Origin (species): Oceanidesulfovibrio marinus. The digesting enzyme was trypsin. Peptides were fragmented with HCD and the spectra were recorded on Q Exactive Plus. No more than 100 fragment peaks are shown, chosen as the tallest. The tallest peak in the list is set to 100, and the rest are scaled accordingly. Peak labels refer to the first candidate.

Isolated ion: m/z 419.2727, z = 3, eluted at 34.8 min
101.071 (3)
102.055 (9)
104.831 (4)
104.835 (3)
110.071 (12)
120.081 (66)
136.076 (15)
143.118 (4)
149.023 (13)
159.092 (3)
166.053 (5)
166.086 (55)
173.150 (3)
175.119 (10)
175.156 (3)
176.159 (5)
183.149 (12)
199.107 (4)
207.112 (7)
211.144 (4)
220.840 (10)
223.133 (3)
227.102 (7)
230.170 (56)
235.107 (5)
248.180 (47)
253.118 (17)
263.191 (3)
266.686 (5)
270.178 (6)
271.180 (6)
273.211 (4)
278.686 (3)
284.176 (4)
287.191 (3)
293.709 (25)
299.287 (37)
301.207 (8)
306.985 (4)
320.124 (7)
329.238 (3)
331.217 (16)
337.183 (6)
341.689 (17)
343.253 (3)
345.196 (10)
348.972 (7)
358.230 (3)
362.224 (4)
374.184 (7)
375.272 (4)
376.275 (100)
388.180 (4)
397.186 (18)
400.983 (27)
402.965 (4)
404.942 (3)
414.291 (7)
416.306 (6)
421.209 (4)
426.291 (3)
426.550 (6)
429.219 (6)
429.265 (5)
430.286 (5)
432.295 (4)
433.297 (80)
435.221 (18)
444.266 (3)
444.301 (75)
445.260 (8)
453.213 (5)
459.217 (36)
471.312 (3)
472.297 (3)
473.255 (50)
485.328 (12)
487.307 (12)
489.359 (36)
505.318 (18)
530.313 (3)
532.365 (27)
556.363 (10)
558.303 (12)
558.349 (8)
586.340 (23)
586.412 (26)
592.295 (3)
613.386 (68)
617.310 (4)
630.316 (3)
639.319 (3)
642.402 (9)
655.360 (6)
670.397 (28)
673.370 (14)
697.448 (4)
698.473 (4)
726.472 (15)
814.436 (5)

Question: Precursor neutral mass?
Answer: 1254.796 Da, the result of (m/z minus 1.00728) times 3.

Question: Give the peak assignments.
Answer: 376.275 [y1] | 489.359 [y2] | 586.412 [y3] | 293.709 [y3++] | 358.230 [y4++] | 331.217 [b1] | 444.301 [b2] | 670.397 [b4] | 697.448 [y4-H2O] | 426.291 [b2-H2O] | 416.306 [a2] | 642.402 [a4] | 102.055 [imm. E] | 230.170 [tag ion]

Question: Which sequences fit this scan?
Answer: [TMT6plex]-TLPEPLK[TMT6plex]
P(correct): 99%